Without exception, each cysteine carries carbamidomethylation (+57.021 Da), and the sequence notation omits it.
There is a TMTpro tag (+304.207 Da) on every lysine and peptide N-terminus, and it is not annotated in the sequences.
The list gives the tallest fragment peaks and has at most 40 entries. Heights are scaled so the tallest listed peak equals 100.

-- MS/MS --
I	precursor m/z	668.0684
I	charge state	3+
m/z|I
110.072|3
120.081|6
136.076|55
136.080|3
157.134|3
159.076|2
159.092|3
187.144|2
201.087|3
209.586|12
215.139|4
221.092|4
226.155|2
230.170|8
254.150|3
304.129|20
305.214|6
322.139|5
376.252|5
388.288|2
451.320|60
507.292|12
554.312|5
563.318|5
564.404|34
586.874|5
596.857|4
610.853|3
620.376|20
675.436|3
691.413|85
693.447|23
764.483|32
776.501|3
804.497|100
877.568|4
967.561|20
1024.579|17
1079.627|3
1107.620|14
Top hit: AMIALYGTLAELK
Certainty: 0.99
Also possible: none
Chemical formula: C80[13C]14H158N16[15N]4O24S
Mass error: +0.2 ppm
Matched intensity: 88%
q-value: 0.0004
Taxon: Python bivittatus
Observed mass: 2001.183 Da
Stretches of unproven order: none
Identified fragments: y1 451.320; y2 564.404; y3 693.447; y4 764.483; y5 877.568; b1 376.252; b2 507.292; b3 620.376; b4 691.413; b5 804.497; b6 967.561; b7 1024.579; y3-18 675.436; b8-18 1107.620; a5 776.501; int. GT 159.076; int. TL-28 187.144; int. AE 201.087; int. TL 215.139; int. YG 221.092; int. YGT-18 304.129; int. YGT 322.139; Y immonium 136.076; tag ion 305.214

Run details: Sample origin: Python bivittatus. Ventricle lysed in SDS buffer, reduced/alkylated, SP3 digestion with Lys-C/trypsin, TMTpro 16-plex labelling, high-pH reversed-phase fractionation into 12 fractions, nano C18 LC on Q Exactive HF-X, HCD MS2 data-dependent top-15. The sample: material: heart ventricle tissue; mixed: pooled feeding timepoints (TMT multiplex). Digestion was done with trypsin. Mass spectrometer used: Q Exactive HF-X. Fragment peaks have been charge-reduced to 1+ wherever their charge could be determined.